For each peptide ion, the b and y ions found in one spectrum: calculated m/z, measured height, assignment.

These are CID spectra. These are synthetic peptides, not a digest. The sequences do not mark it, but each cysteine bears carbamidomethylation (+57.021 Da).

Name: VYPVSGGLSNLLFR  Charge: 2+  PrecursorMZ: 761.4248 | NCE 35
263.139/1 [b2]
322.187/3 [y2]
360.192/1 [b3]
435.271/2 [y3]
459.260/1 [b4]
460.272/1 [y8 2+]
532.298/1 [y10 2+]
546.292/2 [b5]
548.355/1 [y4]
603.314/2 [b6]
630.359/100 [y12 2+]
660.335/1 [b7]
662.398/2 [y5]
711.891/2 [y13 2+]
749.430/5 [y6]
773.419/2 [b8]
860.451/1 [b9]
862.515/2 [y7]
919.536/3 [y8]
974.494/1 [b10]
976.557/6 [y9]
1063.589/8 [y10]
1087.578/2 [b11]
1162.658/1 [y11]
1200.662/3 [b12]
1259.711/5 [y12]
1347.731/1 [b13]

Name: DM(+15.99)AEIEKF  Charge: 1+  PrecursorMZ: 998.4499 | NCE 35
294.181/1 [y2]
334.107/8 [b3]
423.224/13 [y3]
463.149/37 [b4]
536.308/15 [y4]
576.233/34 [b5]
665.350/12 [y5]
705.276/57 [b6]
736.388/17 [y6]
833.371/33 [b7]
883.423/100 [y7]

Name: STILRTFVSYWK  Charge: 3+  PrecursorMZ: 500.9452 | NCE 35
147.113/1 [y1]
167.100/1 [y2 2+]
189.087/9 [b2]
286.182/1 [b5 2+]
292.147/1 [y4 2+]
302.171/1 [b3]
333.192/1 [y2]
336.706/1 [b6 2+]
341.682/5 [y5 2+]
410.240/10 [b7 2+]
415.216/2 [y6 2+]
415.255/2 [b4]
459.774/11 [b8 2+]
465.740/1 [y7 2+]
496.255/2 [y3]
503.290/1 [b9 2+]
543.790/6 [y8 2+]
571.356/2 [b5]
583.287/14 [y4]
600.332/23 [y9 2+]
656.874/100 [y10 2+]
672.404/1 [b6]
677.861/1 [b11 2+]
682.356/14 [y5]
707.398/3 [y11 2+]
819.472/2 [b7]
829.424/1 [y6]
918.541/1 [b8]
930.472/1 [y7]
1005.573/1 [b9]
1168.636/1 [b10]

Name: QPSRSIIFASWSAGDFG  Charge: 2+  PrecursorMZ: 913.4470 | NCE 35
313.151/1 [b3]
338.135/2 [y3]
395.156/3 [y4]
465.264/2 [b8 2+]
466.193/10 [y5]
469.252/4 [b4]
544.298/1 [b10 2+]
553.225/30 [y6]
556.284/2 [b5]
637.338/3 [b11 2+]
669.368/17 [b6]
716.373/13 [b13 2+]
739.305/100 [y7]
744.883/8 [b14 2+]
757.375/9 [y14 2+]
782.452/51 [b7]
802.397/35 [b15 2+]
826.337/59 [y8]
849.418/41 [y16 2+]
875.931/62 [b16 2+]
897.374/65 [y9]
929.520/42 [b8]
1000.557/45 [b9]
1044.442/70 [y10]
1087.589/23 [b10]
1157.526/24 [y11]
1270.610/2 [y12]
1273.669/28 [b11]
1360.701/9 [b12]
1431.738/2 [b13]
1488.759/2 [b14]
1603.786/3 [b15]

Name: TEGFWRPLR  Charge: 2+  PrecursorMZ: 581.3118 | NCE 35
175.119/4 [y1]
231.098/4 [b2]
271.182/1 [y4 2+]
288.119/4 [b3]
288.203/4 [y2]
364.222/2 [y5 2+]
385.256/16 [y3]
389.188/1 [b6 2+]
435.187/1 [b4]
437.714/2 [b7 2+]
437.756/2 [y6 2+]
466.267/100 [y7 2+]
494.256/1 [b8 2+]
530.788/2 [y8 2+]
541.357/5 [y4]
621.267/1 [b5]
727.436/1 [y5]
777.368/9 [b6]
874.421/1 [b7]
874.505/1 [y6]
931.526/1 [y7]
987.505/11 [b8]
1060.569/1 [y8]

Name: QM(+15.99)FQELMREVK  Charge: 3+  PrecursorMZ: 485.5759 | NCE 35
147.113/9 [y1]
188.116/1 [y3 2+]
246.181/88 [y2]
266.166/4 [y4 2+]
276.101/16 [b2]
331.686/12 [y5 2+]
375.224/5 [y3]
388.228/37 [y6 2+]
423.170/7 [b3]
516.779/41 [y8 2+]
531.325/6 [y4]
540.752/4 [b8 2+]
551.228/5 [b4]
590.313/100 [y9 2+]
605.273/57 [b9 2+]
654.807/17 [b10 2+]
662.365/16 [y5]
663.831/25 [y10 2+]
680.271/3 [b5]
775.449/2 [y6]
793.355/1 [b6]
904.492/1 [y7]
924.395/1 [b7]
1080.496/1 [b8]

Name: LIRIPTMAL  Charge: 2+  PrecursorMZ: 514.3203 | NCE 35
203.139/9 [y2]
227.175/2 [b2]
334.180/2 [y3]
347.734/1 [b6 2+]
383.277/9 [b3]
401.236/3 [y7 2+]
413.254/5 [b7 2+]
435.227/2 [y4]
448.773/100 [b8 2+]
457.778/3 [y8 2+]
496.361/14 [b4]
532.280/8 [y5]
593.413/1 [b5]
645.364/4 [y6]
694.461/5 [b6]
801.465/7 [y7]
825.502/19 [b7]
896.539/12 [b8]
914.549/1 [y8]

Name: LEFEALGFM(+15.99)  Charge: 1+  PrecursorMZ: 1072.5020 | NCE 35
313.122/2 [y2]
370.143/4 [y3]
390.202/3 [b3]
483.227/26 [y4]
519.245/3 [b4]
554.264/17 [y5]
590.282/17 [b5]
683.307/5 [y6]
703.366/49 [b6]
760.388/30 [b7]
830.375/17 [y7]
907.456/100 [b8]
959.418/1 [y8]

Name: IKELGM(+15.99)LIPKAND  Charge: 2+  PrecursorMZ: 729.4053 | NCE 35
242.186/3 [b2]
248.088/1 [y2]
319.125/2 [y3]
329.182/1 [y6 2+]
371.229/5 [b3]
401.231/1 [b7 2+]
447.220/4 [y4]
459.242/1 [y8 2+]
484.313/3 [b4]
506.299/1 [b9 2+]
541.334/3 [b5]
544.273/100 [y5]
544.294/100 [y10 2+]
570.346/1 [b10 2+]
605.865/10 [b11 2+]
657.357/11 [y6]
662.886/9 [b12 2+]
672.863/4 [y12 2+]
688.370/8 [b6]
770.441/4 [y7]
801.454/10 [b7]
914.538/81 [b8]
917.476/3 [y8]
974.498/10 [y9]
1011.591/2 [b9]
1087.582/7 [y10]
1139.686/4 [b10]
1210.723/2 [b11]
1216.624/9 [y11]
1344.719/1 [y12]

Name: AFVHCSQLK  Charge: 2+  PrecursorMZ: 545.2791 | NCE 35
219.113/27 [b2]
228.124/1 [b4 2+]
238.147/1 [y4 2+]
260.197/5 [y2]
308.139/1 [b5 2+]
318.163/5 [y5 2+]
318.181/5 [b3]
386.692/91 [y6 2+]
388.255/4 [y3]
415.684/1 [b7 2+]
436.226/100 [y7 2+]
455.240/22 [b4]
472.226/1 [b8 2+]
475.287/16 [y4]
509.761/20 [y8 2+]
615.271/10 [b5]
635.318/69 [y5]
702.303/2 [b6]
772.377/90 [y6]
830.361/14 [b7]
871.445/32 [y7]
943.445/23 [b8]
1018.514/1 [y8]

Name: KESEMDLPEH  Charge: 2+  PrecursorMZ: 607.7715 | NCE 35
258.145/6 [b2]
285.119/8 [y2]
303.134/1 [b5 2+]
305.645/1 [y5 2+]
345.177/3 [b3]
371.165/2 [y6 2+]
382.172/85 [y3]
417.189/1 [b7 2+]
474.219/6 [b4]
479.203/1 [y8 2+]
495.256/98 [y4]
530.237/1 [b9 2+]
610.283/1 [y5]
720.287/100 [b6]
741.324/22 [y6]
833.371/78 [b7]
870.366/8 [y7]
930.424/6 [b8]
957.398/52 [y8]
1059.466/89 [b9]
1086.441/48 [y9]